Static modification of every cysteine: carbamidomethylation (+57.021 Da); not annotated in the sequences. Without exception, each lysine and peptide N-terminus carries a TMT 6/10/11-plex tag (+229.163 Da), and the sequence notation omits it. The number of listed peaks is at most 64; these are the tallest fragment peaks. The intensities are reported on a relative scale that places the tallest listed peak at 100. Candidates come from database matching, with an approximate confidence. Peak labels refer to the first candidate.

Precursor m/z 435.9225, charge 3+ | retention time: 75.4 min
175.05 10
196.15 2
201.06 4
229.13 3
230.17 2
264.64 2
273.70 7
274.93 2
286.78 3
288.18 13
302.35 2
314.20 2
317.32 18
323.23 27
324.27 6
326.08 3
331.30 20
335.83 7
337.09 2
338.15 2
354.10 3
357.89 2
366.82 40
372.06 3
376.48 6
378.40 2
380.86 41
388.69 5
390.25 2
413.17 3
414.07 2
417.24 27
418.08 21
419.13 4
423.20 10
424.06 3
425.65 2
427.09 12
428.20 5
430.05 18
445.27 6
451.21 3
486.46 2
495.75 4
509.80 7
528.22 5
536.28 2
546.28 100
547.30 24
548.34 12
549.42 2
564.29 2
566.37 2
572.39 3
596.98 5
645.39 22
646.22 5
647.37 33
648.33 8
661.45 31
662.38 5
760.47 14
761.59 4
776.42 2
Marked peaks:
| m/z | ion |
|---|---|
| 546.28 | b3 |
| 380.86 | y4++ |
| 661.45 | b4 |
| 323.23 | y3++ |
| 547.30 | b3 iso1 |
| 645.39 | y3 |
| 331.30 | b4++ |
| 430.05 | parent-H2O+++ |
| 760.47 | y4 |
| 288.18 | y2 |
| 175.05 | y1 |
| 509.80 | b5++ |
| 662.38 | b4 iso1 |
| 646.22 | y3 iso1 |
| 528.22 | b3-H2O |
| 761.59 | y4 iso1 |
Ranking:
#1 DSNDKLR | 55%
#2 something else | 45%

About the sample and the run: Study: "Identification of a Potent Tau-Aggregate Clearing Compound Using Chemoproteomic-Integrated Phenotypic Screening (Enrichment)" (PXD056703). Species: Homo sapiens. Chemoproteomic target identification for a tau-aggregate clearing compound: SH-SY5Y cells were treated with photoaffinity/alkyne probe compounds with or without excess competitor compound, and probe-labelled proteins were enriched and quantified by TMT multiplexing. The study aims to find the protein targets (e.g. ER thioredoxin-domain proteins) that mediate tau aggregate clearance. Live SH-SY5Y cells treated with probe (5 µM) ± competitor (25 µM) 30 min; lysis, CuAAC click to biotin-azide, MeOH/CHCl3 precipitation, reduction/alkylation, streptavidin enrichment, on-bead trypsin digestion, TMT labelling, fractionation; Orbitrap Fusion Lumos. Sample details: strain: SH-SY5Y; material: cell lysate; extract: streptavidin enrichment of probe-labelled proteins. The digestion used trypsin. How were the spectra acquired? On Orbitrap Fusion Lumos, using CID. Fragment tolerance: 0.5 m/z.